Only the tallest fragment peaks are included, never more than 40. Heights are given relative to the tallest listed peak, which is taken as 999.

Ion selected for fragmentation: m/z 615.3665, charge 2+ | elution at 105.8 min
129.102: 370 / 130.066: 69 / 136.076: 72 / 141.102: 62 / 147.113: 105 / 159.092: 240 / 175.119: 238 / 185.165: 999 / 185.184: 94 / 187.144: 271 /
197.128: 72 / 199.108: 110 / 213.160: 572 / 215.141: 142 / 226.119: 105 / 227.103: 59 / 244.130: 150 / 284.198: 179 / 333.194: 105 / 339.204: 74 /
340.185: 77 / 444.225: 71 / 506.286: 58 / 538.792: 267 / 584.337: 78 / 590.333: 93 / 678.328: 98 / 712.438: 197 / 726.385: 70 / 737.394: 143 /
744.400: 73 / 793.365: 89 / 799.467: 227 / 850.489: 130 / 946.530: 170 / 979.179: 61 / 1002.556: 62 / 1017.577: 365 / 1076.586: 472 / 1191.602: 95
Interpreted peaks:
* 175.119 = y(1)+
* 712.438 = y(6)+
* 799.467 = y(7)+
* 946.530 = y(8)+
* 1017.577 = y(9)+
* 213.160 = b(2)+
* 284.198 = b(3)+
* 185.165 = a(2)+
* 197.128 = internal PV
Proposed peptides: {"VLAFSPVIIDR": "confident"}
Modifications: none
Formula: C58H96N14O15
Theoretical neutral mass: 1228.7180 Da
Error: +0.4 ppm
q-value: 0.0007
Protein: Caspase recruitment domain-containing protein 19 (Card19, Q9D1I2)
Taxon: Mus musculus
Observed mass: 1228.718 Da

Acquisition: Origin (species): Mus musculus. The digest was prepared with trypsin. Spectra were acquired by HCD fragmentation; the instrument was Orbitrap Exploris 480.